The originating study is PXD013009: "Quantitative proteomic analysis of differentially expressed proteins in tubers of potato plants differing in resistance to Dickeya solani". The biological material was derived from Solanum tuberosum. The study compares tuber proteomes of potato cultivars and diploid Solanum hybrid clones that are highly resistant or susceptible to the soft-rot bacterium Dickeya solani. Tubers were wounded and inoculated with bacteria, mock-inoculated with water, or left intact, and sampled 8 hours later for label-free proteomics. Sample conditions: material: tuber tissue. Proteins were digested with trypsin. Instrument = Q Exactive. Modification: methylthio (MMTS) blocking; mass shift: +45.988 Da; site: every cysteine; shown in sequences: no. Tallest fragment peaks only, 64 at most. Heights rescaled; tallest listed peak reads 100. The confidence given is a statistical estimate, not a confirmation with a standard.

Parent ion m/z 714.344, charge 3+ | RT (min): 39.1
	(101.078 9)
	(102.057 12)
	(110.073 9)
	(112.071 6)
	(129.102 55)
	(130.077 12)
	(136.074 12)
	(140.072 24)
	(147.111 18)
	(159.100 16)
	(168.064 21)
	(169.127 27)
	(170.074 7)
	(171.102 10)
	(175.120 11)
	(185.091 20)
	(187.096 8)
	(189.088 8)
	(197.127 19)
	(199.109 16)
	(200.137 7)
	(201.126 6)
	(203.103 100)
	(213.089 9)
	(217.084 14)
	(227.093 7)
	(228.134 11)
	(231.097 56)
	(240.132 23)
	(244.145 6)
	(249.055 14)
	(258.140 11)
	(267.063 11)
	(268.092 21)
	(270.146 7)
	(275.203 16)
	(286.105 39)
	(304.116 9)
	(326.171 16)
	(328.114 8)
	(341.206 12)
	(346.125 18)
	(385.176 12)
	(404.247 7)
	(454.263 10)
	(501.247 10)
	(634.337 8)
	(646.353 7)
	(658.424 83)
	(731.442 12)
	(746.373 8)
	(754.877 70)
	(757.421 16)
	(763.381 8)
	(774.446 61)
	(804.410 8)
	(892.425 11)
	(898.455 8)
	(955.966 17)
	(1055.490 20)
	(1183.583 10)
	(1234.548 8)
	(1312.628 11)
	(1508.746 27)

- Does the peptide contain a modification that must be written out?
  No, none.

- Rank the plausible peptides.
  * TEDTSVPVEKYEETEEKK, 99%

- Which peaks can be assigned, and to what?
    203.103 a2
  754.877 y12^2
  231.097 b2
  129.102 y1-H2O
  286.105 int DTS-H2O
  1508.746 y12
  1055.490 y8
  346.125 b3
  147.111 y1
  955.966 y16^2
  326.171 int PVE
  275.203 y2
  136.074 immonium Y
  892.425 y7
  1312.628 y10
  1183.583 y9
  454.263 int PVEK
  304.116 int DTS
  213.089 b2-H2O
  328.114 b3-H2O
  634.337 y5
  746.373 y12-NH3^2
  804.410 y13^2
  763.381 y6
  898.455 y15^2
  404.247 y3